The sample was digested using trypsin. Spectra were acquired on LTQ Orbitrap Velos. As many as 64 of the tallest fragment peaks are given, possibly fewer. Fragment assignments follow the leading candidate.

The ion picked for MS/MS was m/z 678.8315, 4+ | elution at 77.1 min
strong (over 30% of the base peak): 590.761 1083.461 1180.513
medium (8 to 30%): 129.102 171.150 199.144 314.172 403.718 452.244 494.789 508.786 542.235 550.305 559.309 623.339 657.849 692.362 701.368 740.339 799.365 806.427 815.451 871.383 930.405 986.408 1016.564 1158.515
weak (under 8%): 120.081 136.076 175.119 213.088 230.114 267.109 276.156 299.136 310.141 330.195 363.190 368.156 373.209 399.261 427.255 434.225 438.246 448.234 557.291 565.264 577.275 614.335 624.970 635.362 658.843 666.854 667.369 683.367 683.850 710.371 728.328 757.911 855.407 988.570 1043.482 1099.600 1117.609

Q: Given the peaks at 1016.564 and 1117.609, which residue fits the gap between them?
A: Gap: 101.045 | Match: threonine (T) | Residue mass: 101.048

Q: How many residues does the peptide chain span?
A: Length: 23 residues.

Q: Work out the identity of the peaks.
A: y1 = 175.119 | y3 = 448.234 | y4 = 577.275 | y5 = 740.339 | y6 = 871.383 | y7 = 986.408 | y8 = 1083.461 | y8 2+ = 542.235 | y9 = 1180.513 | y9 2+ = 590.761 | b5 = 635.362 | b7 = 806.427 | b7 2+ = 403.718 | b8 2+ = 452.244 | b9 = 1016.564 | b9 2+ = 508.786 | b10 = 1117.609 | b10 2+ = 559.309 | b10 3+ = 373.209 | b11 2+ = 623.339 | b12 2+ = 666.854 | b13 2+ = 710.371 | b10-H2O = 1099.600 | b10-H2O 2+ = 550.305 | b11-H2O 2+ = 614.335 | b12-H2O 2+ = 657.849 | b13-H2O 2+ = 701.368 | b14-H2O 2+ = 757.911 | a9 = 988.570 | int. PD = 213.088 | int. TQ = 230.114 | int. PPD = 310.141 | imm(Y) = 136.076

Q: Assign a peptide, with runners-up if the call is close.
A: HLRLDGNPLTQSSLPPDMYEC[+57.0215]LR
Match probability: 0.90
Close rivals: none close

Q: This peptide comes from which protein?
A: Lumican (Lum, P51885), residues 308 to 330.

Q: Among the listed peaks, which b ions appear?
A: b5, b7, b8, b9, b10, b11, b12 and b13.

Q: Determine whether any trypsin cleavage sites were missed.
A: Uncut after R3; total 1.